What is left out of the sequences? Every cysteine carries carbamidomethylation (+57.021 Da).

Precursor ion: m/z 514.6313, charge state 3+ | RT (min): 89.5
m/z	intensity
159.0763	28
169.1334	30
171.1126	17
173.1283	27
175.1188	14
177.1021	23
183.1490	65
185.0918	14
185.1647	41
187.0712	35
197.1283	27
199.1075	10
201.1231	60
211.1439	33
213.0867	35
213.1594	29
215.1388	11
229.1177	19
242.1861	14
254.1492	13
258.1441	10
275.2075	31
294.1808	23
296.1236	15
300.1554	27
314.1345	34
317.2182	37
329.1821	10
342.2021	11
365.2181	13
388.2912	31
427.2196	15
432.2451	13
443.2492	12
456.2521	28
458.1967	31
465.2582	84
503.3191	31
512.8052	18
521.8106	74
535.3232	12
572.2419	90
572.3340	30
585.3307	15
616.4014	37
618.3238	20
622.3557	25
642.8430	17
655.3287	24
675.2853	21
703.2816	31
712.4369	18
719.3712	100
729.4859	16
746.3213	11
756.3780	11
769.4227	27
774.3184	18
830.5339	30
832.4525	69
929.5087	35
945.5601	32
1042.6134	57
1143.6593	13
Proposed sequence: ADIVTPDTLIDIKK, near certain, 99%
Modified residues: none
Molecular formula: C69H120N16O23
Calculated monoisotopic mass: 1540.8712 Da
Mass error: +0.5 ppm
Explained intensity: 32%
Bond coverage: 11 of 13
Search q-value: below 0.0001
From protein: Xanthine dehydrogenase family protein, medium subunit (SPOA0412, Q5LKG9)
Protein's organism: Ruegeria pomeroyi
Measured neutral mass: 1540.872 Da
Stretches of unproven order: A1-D2
Explained peaks: 275.2075 = y2; 388.2912 = y3; 503.3191 = y4; 616.4014 = y5; 729.4859 = y6; 830.5339 = y7; 945.5601 = y8; 1042.6134 = y9; 521.8106 = y9^2; 1143.6593 = y10; 572.3340 = y10^2; 187.0712 = b2; 300.1554 = b3; 512.8052 = y9-H2O^2; 159.0763 = a2; 296.1236 = internal TPD-H2O; 314.1345 = internal TPD; 342.2021 = internal LID; 427.2196 = internal PDTL; 443.2492 = internal DTLI; 655.3287 = internal PDTLID
Another precursor seems to contribute: RADDNMAFSGLAFK (3+, m/z 514.92): 294.1808 = y2; 365.2181 = y3; 458.1967 = b4; 535.3232 = y5; 572.2419 = b5; 622.3557 = y6; 703.2816 = b6; 769.4227 = y7; 774.3184 = b7

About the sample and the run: The study's record names Alteromonas macleodii and Ruegeria pomeroyi DSS-3. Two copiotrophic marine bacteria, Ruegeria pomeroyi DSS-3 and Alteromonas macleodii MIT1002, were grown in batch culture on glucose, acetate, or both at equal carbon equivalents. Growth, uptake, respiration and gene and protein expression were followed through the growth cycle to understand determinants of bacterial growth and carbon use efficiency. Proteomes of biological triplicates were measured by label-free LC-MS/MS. Sample conditions: strain: DSS-3; material: cells; medium: glucose + acetate. Proteolysis was carried out with trypsin. MS/MS acquired on Orbitrap Fusion.